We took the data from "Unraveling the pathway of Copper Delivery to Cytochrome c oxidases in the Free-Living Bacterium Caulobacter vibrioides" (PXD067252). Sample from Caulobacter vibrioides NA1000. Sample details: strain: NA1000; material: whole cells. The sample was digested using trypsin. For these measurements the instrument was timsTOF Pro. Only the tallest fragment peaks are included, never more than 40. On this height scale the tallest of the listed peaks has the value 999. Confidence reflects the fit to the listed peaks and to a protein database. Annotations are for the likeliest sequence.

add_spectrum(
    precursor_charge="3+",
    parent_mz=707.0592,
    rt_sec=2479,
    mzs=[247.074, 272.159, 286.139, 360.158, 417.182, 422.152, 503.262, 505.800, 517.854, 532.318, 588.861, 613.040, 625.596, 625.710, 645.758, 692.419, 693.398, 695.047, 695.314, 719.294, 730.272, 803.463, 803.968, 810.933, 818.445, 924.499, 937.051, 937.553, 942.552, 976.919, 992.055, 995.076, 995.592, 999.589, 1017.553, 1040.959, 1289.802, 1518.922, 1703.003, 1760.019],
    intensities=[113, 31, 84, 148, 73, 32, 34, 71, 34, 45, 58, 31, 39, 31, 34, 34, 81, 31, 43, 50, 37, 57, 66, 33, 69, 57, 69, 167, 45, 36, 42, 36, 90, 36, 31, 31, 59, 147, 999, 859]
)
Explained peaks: 693.398 is y7+, 532.318 is y10++, 588.861 is y11++, 1289.802 is y12+, 1518.922 is y14+, 803.463 is y15++, 1703.003 is y16+, 1760.019 is y17+, 937.051 is y18++, 247.074 is b2+, 360.158 is b3+, 417.182 is b4+, 924.499 is b18++, 810.933 is b16-NH3++, 286.139 is int(DLG), 803.968 is y15++ M+1
Putative IDs:
- MDLGPSTQLLTLRPGGPLPR - 0.99
Modified residues: none
Error: -2.9 ppm
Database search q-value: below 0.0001
Source protein: Polyisoprenylphosphate hexose-1-phosphotransferase pssY (pssY, A0A0H3C645)
Measured neutral mass: 2118.156 Da